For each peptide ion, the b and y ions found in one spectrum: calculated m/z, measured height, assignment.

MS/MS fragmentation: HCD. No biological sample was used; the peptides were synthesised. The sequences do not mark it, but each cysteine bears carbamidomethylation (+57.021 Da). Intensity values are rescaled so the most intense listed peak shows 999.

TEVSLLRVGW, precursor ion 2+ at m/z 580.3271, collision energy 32
205.097 150 y1
231.098 909 b2
262.119 60 y2
330.166 80 b3
361.187 20 y3
417.198 30 b4
517.288 150 y4
530.282 10 b5
630.372 340 y5
743.456 240 y6
799.467 60 b7
830.488 999 y7
898.536 30 b8
929.557 799 y8
955.557 40 b9
1058.599 30 y9

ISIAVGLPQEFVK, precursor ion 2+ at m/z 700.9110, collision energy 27
147.113 80 y1
201.123 250 b2
246.181 50 y2
314.207 250 b3
374.205 20 y6^2
385.245 460 b4
393.250 60 y3
484.313 110 b5
508.792 60 y9^2
522.292 40 y4
541.334 80 b6
544.311 20 y10^2
600.853 20 y11^2
650.351 10 y5
654.419 30 b7
747.404 759 y6
860.488 140 y7
917.509 999 y8
1016.578 370 y9
1087.615 310 y10
1200.699 50 y11
1287.731 30 y12

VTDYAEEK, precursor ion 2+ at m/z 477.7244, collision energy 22
147.113 10 y1
201.123 480 b2
276.155 50 y2
316.150 50 b3
405.198 20 y3
428.190 70 y7^2
476.235 90 y4
479.214 10 b4
639.298 150 y5
679.293 10 b6
754.325 999 y6
855.373 579 y7

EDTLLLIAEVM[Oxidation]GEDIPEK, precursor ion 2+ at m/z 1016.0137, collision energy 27
147.113 70 y1
245.077 10 b2
276.155 40 y2
346.124 130 b3
373.208 999 y3
459.209 180 b4
486.292 160 y4
572.293 370 b5
601.319 80 y5
685.377 500 b6
730.362 20 y6
787.383 180 y7
798.461 180 b7
869.498 90 b8
934.419 180 y8
998.540 80 b9
1033.487 170 y9
1097.609 80 b10
1162.530 370 y10
1233.567 829 y11
1244.644 20 b11
1346.651 569 y12
1430.708 30 b13
1459.735 330 y13
1545.735 50 b14
1572.819 100 y14
1658.819 10 b15

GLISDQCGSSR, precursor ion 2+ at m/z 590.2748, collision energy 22
171.113 130 b2
175.119 20 y1
262.151 40 y2
284.197 280 b3
347.650 10 y6^2
349.183 30 y3
371.229 90 b4
406.204 90 y4
448.680 80 y8^2
486.256 30 b5
505.222 789 y9^2
561.764 30 y10^2
566.235 140 y5
614.314 40 b6
694.294 130 y6
774.345 20 b7
809.321 230 y7
831.367 10 b8
896.353 999 y8
918.399 20 b9
1009.437 140 y9

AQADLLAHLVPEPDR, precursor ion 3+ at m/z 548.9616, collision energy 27
175.119 40 y1
200.103 270 b2
271.140 40 b3
290.146 10 y2
307.151 80 y5^2
387.199 80 y3
410.719 50 b8^2
467.261 50 b9^2
481.756 80 y8^2
516.241 20 y4
517.275 30 y9^2
573.817 40 y10^2
613.294 410 y5
630.359 80 y11^2
687.872 160 y12^2
712.362 110 y6
723.391 999 y13^2
787.420 30 y14^2
820.431 20 b8
825.446 70 y7
933.515 50 b9
962.505 50 y8
1032.584 20 b10